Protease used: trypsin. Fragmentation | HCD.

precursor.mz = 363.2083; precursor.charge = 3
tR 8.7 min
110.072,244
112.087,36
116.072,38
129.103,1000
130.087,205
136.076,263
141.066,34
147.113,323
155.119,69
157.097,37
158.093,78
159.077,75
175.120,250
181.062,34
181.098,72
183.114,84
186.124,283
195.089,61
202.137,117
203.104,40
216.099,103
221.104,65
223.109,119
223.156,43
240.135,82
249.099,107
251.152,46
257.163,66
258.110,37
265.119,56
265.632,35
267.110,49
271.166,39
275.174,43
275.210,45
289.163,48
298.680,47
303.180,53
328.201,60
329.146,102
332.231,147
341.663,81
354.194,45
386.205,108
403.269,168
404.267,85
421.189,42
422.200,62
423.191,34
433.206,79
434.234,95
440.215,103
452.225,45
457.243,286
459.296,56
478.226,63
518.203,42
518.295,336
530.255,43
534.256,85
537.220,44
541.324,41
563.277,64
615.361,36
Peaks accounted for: 147.11 (y1); 275.21 (y2); 332.23 (y3); 403.27 (y4); 202.14 (y4++); 518.30 (y5); 257.16 (b2); 386.21 (b3); 457.24 (b4); 129.10 (y1-H2O); 130.09 (y1-NH3); 240.14 (b2-NH3); 440.22 (b4-NH3); 329.15 (internal QEA)
Call: KQEAIDAGKK
ID confidence: firm, 99%
PTMs: none
Chemical formula: C46H82N14O16
Mass error: -0.2 ppm
Share of listed intensity explained: 46%
Precursor neutral mass: 1086.603 Da